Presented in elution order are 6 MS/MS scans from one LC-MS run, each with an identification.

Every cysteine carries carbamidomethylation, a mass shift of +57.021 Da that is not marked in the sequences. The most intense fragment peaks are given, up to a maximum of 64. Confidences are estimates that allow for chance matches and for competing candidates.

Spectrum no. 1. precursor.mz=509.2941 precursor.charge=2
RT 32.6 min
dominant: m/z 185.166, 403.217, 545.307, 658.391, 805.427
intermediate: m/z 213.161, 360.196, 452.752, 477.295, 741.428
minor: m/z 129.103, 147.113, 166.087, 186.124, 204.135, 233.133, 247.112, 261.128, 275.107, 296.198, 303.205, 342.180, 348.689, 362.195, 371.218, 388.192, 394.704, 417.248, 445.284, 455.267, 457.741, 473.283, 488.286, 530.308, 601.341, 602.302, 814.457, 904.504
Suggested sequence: LVM(+15.99)LGAGGVGK (confidence 0.99)
Calculated mass: 1016.5689 Da; Protein: GTP-binding protein Rit1 (RIT1, Q92963); Organism: Homo sapiens
Fragment ions: {"y1-H2O+": 129.103, "y1+": 147.113, "a2+": 185.166, "y2-H2O+": 186.124, "y2+": 204.135, "b2+": 213.161, "int M(+15.99)L-CO": 233.133, "int VM(+15.99)": 247.112, "int M(+15.99)L": 261.128, "b3-CH4SO+": 296.198, "y3+": 303.205, "b3+": 360.196, "y9-CH4SO++": 371.218, "y9-NH3++": 394.704, "y9++": 403.217, "y5+": 417.248, "a4+": 445.284, "y10++": 452.752, "b4-H2O+": 455.267, "b4+": 473.283, "precursor-CH4SO++": 477.295, "y6+": 488.286, "b5+": 530.308, "y7+": 545.307, "b6+": 601.341, "y8+": 658.391, "y9-CH4SO+": 741.428, "y9+": 805.427, "b9+": 814.457, "y10+": 904.504}

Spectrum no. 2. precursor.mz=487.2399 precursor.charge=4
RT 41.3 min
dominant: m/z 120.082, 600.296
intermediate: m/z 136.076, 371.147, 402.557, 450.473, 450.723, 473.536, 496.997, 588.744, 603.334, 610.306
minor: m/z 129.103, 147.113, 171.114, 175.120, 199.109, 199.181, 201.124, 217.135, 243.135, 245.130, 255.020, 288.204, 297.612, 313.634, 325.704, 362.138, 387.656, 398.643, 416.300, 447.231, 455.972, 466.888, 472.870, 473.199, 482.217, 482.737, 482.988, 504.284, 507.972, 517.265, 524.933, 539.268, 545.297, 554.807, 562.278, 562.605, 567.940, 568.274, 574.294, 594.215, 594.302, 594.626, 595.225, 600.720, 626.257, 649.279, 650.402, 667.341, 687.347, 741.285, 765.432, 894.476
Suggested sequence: FPEDHDPTIEDAYKIR (confidence 0.99)
Calculated mass: 1944.9218 Da; Protein: GTP-binding protein Rit1 (RIT1, Q92963); Organism: Homo sapiens
Fragment ions: {"imm. F": 120.082, "imm. Y": 136.076, "int PT-CO": 171.114, "y1+": 175.120, "int PT": 199.109, "a2+": 217.135, "int IE": 243.135, "b2+": 245.130, "y2+": 288.204, "b5++": 313.634, "y5++": 325.704, "b6-H2O++": 362.138, "b6++": 371.147, "y10+++": 402.557, "y3+": 416.300, "y15++++": 450.473, "y15++++ isotope": 450.723, "precursor-H2O++++": 482.737, "precursor-NH3++++": 482.988, "y8++": 504.284, "y13+++": 524.933, "y9++": 554.807, "y14+++": 567.940, "y14+++ isotope": 568.274, "int PEDHD": 594.215, "y15+++": 600.296, "y10++": 603.334, "b5+": 626.257, "y5+": 650.402, "b6+": 741.285, "y6+": 765.432, "y7+": 894.476}

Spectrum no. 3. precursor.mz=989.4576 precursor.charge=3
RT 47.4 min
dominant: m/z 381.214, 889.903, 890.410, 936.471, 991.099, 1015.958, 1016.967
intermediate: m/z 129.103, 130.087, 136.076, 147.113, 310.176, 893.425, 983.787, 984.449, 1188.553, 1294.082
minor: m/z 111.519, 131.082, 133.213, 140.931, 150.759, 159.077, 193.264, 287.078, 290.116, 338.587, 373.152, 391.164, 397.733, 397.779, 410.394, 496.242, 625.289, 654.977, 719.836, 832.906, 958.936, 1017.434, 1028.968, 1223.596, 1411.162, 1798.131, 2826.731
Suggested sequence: SAMTMQFISHRFPEDHDPTIEDAYK (confidence 0.90)
Calculated mass: 2965.3375 Da; Protein: GTP-binding protein Rit1 (RIT1, Q92963); Organism: Homo sapiens
Fragment ions: {"y1-H2O+": 129.103, "y1-NH3+": 130.087, "a2+": 131.082, "imm. Y": 136.076, "y1+": 147.113, "b2+": 159.077, "b3+": 290.116, "y2+": 310.176, "b4-H2O+": 373.152, "y3+": 381.214, "b4+": 391.164, "y4+": 496.242, "y5+": 625.289, "b15++": 889.903, "b15++ isotope": 890.410, "y8+": 936.471, "precursor-NH3+++": 983.787, "b17++": 1015.958, "y17++": 1028.968, "y10+": 1188.553}

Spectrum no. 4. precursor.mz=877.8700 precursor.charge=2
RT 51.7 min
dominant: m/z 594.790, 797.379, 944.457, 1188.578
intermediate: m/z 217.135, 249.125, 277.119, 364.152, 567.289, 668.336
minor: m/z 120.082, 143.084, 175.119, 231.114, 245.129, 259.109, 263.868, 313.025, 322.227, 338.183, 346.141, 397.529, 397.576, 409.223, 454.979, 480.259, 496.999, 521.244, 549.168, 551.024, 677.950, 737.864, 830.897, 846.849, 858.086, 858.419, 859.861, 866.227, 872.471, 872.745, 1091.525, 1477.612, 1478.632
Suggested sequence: (+43.01)-EFSCPFFETSAAYR (confidence 0.90)
Calculated mass: 1753.7406 Da; Protein: GTP-binding protein Rit1 (RIT1, Q92963); Organism: Homo sapiens
Fragment ions: {"imm. F": 120.082, "y1+": 175.119, "int PF-CO": 217.135, "int PF": 245.129, "int FE-CO": 249.125, "int FE-H2O": 259.109, "int FE": 277.119, "y2+": 338.183, "y3+": 409.223, "y4+": 480.259, "int PFFE": 521.244, "b4-H2O+": 549.168, "y5+": 567.289, "y10++": 594.790, "y6+": 668.336, "y7+": 797.379, "y8+": 944.457, "y9+": 1091.525, "y10+": 1188.578}

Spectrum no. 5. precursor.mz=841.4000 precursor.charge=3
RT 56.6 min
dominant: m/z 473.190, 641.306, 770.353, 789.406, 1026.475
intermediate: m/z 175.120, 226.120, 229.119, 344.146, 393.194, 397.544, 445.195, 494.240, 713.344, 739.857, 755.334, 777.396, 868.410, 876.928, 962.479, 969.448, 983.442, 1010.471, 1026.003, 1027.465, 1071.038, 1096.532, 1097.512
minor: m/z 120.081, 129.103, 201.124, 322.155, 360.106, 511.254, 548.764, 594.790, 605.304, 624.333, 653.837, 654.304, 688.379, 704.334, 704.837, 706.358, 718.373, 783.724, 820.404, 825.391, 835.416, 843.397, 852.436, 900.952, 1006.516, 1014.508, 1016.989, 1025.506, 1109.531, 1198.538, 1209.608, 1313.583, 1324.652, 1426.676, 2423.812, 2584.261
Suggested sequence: IDDEPANLDILDTAGQAEFTAM(+15.99)R (confidence 0.99)
Calculated mass: 2521.1642 Da; Protein: GTP-binding protein Rit1 (RIT1, Q92963); Organism: Homo sapiens
Fragment ions: {"imm. F": 120.081, "y1+": 175.120, "a2+": 201.124, "b2+": 229.119, "y2+": 322.155, "b3+": 344.146, "int DDE": 360.106, "y3+": 393.194, "a4+": 445.195, "b4+": 473.190, "y4+": 494.240, "int PANLD": 511.254, "y5+": 641.306, "y13-H2O++": 704.837, "y6-CH4SO+": 706.358, "b7+": 755.334, "y6+": 770.353, "y7-CH4SO+": 777.396, "b8+": 868.410, "y9-CH4SO+": 962.479, "y8+": 969.448, "b9+": 983.442, "y19-NH3++": 1016.989, "y19++": 1025.506, "y19++ isotope": 1026.003, "y9+": 1026.475, "b10+": 1096.532, "y10+": 1097.512, "b11+": 1209.608, "y12+": 1313.583, "b12+": 1324.652, "y13+": 1426.676}

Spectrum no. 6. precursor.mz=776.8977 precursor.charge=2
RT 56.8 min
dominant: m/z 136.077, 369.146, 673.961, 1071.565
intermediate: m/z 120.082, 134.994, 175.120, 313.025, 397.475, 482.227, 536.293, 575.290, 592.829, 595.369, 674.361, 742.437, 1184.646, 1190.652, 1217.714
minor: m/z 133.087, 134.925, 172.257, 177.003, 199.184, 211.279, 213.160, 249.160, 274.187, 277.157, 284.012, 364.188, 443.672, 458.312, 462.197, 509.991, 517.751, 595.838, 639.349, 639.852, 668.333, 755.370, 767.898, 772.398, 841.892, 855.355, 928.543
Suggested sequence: (+42.01)-YYIDDVFHALVR (confidence 0.99)
Calculated mass: 1551.7722 Da; Protein: GTP-binding protein Rit1 (RIT1, Q92963); Organism: Homo sapiens
Fragment ions: {"imm. F": 120.082, "imm. Y": 136.077, "y1+": 175.120, "int LV": 213.160, "int YI-CO": 249.160, "y2+": 274.187, "int YI": 277.157, "b2+": 369.146, "y4+": 458.312, "b3+": 482.227, "y9++": 536.293, "y10++": 592.829, "y5+": 595.369, "y11++": 674.361, "y6+": 742.437, "precursor-H2O++": 767.898, "y9+": 1071.565, "y10+": 1184.646}

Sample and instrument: Sample organism: Homo sapiens. Digestion was done with trypsin. Fragmentation method: HCD.